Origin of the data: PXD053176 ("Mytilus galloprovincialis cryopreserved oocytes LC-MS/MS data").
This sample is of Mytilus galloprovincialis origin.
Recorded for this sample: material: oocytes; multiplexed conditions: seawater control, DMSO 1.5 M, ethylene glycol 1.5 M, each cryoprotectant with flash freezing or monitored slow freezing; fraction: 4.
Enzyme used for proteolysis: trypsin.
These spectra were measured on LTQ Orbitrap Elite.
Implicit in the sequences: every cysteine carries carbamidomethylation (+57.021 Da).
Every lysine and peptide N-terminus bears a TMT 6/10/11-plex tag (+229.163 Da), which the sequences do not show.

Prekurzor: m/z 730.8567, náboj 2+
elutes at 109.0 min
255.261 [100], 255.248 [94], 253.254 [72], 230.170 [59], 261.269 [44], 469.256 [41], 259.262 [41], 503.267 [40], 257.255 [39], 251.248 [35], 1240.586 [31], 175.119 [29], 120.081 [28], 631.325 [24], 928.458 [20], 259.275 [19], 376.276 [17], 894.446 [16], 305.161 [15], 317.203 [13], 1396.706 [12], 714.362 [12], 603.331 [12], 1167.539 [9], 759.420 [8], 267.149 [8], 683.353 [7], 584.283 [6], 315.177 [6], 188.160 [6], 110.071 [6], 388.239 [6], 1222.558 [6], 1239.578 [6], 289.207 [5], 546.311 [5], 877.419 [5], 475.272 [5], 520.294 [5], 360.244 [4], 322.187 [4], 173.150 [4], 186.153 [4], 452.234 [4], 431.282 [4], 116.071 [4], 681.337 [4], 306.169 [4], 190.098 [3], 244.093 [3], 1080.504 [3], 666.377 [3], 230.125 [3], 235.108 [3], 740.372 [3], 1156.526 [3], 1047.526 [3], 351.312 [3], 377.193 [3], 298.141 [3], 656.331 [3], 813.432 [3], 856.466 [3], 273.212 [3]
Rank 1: SADQM[+15.9949]VDFFR
ID confidence: 0.99
PTMs: oxidation on M5 | Calculated monoisotopic mass: 1459.6969 Da | Precursor mass error: +1.4 ppm | Intensity explained: 36% | Cleavages seen: 9 of 9 | Protein match: Uncharacterized protein (MGAL_10B055462, A0A8B6GZE3) | Position in protein: 513-522 | Measured neutral mass: 1459.699 Da
Marked peaks:
* 175.119 = y1
* 322.187 = y2
* 469.256 = y3
* 584.283 = y4
* 683.353 = y5
* 317.203 = b1
* 388.239 = b2
* 503.267 = b3
* 631.325 = b4
* 305.161 = y2-NH3
* 452.234 = y3-NH3
* 894.446 = y7-CH4SO
* 1080.504 = y9-CH4SO
* 714.362 = b5-CH4SO
* 813.432 = b6-CH4SO
* 928.458 = b7-CH4SO
* 289.207 = a1
* 360.244 = a2
* 475.272 = a3
* 603.331 = a4
* 120.081 = imm. F
* 230.170 = intact tag